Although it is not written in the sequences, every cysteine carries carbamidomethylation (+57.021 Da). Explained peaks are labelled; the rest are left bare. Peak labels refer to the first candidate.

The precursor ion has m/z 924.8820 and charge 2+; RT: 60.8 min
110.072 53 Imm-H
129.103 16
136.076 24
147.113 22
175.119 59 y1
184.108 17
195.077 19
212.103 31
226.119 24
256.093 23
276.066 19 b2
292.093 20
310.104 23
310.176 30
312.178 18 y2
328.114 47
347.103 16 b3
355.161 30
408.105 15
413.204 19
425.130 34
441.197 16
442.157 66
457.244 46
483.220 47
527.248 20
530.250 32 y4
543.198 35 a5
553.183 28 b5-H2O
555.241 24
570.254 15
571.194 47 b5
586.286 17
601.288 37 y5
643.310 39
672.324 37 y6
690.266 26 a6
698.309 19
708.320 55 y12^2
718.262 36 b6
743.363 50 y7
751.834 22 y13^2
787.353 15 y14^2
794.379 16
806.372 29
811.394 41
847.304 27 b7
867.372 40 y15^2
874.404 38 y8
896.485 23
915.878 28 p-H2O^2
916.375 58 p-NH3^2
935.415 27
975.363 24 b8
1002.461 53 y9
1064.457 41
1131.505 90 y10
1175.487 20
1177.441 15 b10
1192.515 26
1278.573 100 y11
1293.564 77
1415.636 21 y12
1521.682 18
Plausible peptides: {"DCASHFEQMAAASMHR": "99%"}
Modifications: only the fixed ones | Elemental formula: C74H113N25O25S3 | Monoisotopic mass: 1847.7502 Da | Cleavages seen: 14 of 15 | From protein: Sulfhydryl oxidase 1 (QSOX1, O00391) | Location: 451-466 | Taxon: Homo sapiens | Precursor neutral mass: 1847.749 Da | Stretches of unproven order: S13-M14

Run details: Sample source (organism): Homo sapiens. Sample conditions: material: bladder tissue; method: LC-MS/MS, Q Exactive HF. Enzymatic digestion was performed using trypsin. Fragmentation was done with HCD.